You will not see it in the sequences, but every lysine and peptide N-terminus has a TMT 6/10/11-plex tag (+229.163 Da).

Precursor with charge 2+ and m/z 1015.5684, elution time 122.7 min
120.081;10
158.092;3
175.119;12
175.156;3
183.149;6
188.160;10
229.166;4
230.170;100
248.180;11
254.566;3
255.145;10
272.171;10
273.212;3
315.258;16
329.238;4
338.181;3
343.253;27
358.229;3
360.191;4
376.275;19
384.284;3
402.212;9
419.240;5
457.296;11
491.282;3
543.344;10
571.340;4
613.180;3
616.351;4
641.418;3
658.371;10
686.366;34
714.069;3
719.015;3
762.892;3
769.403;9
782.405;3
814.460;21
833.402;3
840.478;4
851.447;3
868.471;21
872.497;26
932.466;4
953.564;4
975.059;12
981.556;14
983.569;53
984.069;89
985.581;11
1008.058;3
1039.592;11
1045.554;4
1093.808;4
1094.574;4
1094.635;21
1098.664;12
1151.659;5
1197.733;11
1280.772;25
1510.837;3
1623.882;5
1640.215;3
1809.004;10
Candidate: LNNDM(+15.99)VLIGPISVFPR
Match confidence: high, 99%
Chemical formula: C89[13C]4H153N22[15N]O25S; Calculated monoisotopic mass: 2029.1233 Da; From protein: NADH dehydrogenase [ubiquinone] 1 alpha subcomplex assembly factor 3 (NdufAF3, Q9W1H9); Protein's organism: Drosophila melanogaster; Observed mass: 2029.122 Da
Peaks accounted for:
120.081: imm. F
158.092: y(1)-NH3
175.119: y(1)
230.170: intact tag
255.145: y(2)-NH3
272.171: y(2)
315.258: a(1)
343.253: b(1)
402.212: y(3)-NH3
419.240: y(3)
457.296: b(2)
543.344: a(3)
571.340: b(3)
658.371: a(4)
686.366: b(4)
769.403: b(5)-CH4SO
833.402: b(5)
868.471: b(6)-CH4SO
872.497: y(8)
932.466: b(6)
981.556: b(7)-CH4SO
983.569: prec-CH4SO++
984.069: prec-CH4SO++ 13C
985.581: y(9)
1045.554: b(7)
1094.635: b(8)-CH4SO
1098.664: y(10)
1151.659: b(9)-CH4SO
1197.733: y(11)
1280.772: y(12)-CH4SO
1623.882: y(15)-CH4SO

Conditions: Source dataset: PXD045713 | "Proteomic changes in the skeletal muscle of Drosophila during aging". Source species: Drosophila melanogaster. Recorded for this sample: run type: fraction series; strain: w1118; material: thorax (skeletal muscle), male; mixed conditions: age 1 week and 8 weeks; fraction: 10. Proteolysis: trypsin. The measurements used Orbitrap Fusion as the mass spectrometer and HCD for fragmentation.